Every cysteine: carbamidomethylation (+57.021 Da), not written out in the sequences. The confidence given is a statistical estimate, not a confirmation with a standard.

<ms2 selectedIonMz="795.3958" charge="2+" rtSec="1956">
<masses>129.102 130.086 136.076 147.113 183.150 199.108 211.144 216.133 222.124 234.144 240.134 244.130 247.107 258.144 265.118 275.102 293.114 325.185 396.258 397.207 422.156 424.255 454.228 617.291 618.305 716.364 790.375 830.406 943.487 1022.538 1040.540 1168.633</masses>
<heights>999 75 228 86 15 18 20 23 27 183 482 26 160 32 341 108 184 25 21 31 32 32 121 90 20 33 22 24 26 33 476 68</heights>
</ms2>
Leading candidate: EYEKPLNVYGYSK (0.99)
Formula: C74H108N16O23
Theoretical neutral mass: 1588.7773 Da
Precursor error: -0.2 ppm
Explained intensity: 93%
Protein match: ADP-L-glycero-D-manno-heptose-6-epimerase (hldD, P67911)
Location: 132-144
Species: Escherichia coli
Residues the ladder does not order: E1-Y2
Matched peaks:
y1-H2O 129.102
y1-NH3 130.086
immonium Y 136.076
y1 147.113
PL-CO internal 183.150
PL internal 211.144
y2-H2O 216.133
y2 234.144
EK-H2O internal 240.134
EK internal 258.144
a2 265.118
b2-H2O 275.102
b2 293.114
PLN internal 325.185
y3 397.207
b3 422.156
PLNV internal 424.255
y4 454.228
y5 617.291
y6 716.364
y7 830.406
y8 943.487
y9-H2O 1022.538
y9 1040.540
y10 1168.633

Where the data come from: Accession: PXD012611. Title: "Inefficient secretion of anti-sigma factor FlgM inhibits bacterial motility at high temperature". Sample organism: Escherichia coli. SLS lysis with heat and sonication, reduction, alkylation, trypsin digestion, C18 cleanup; pooled peptides split into 6 high-pH fractions for library; nanoLC C18 on Q Exactive Plus, DDA top10 for library, DIA 19 windows for samples. The protease here was trypsin.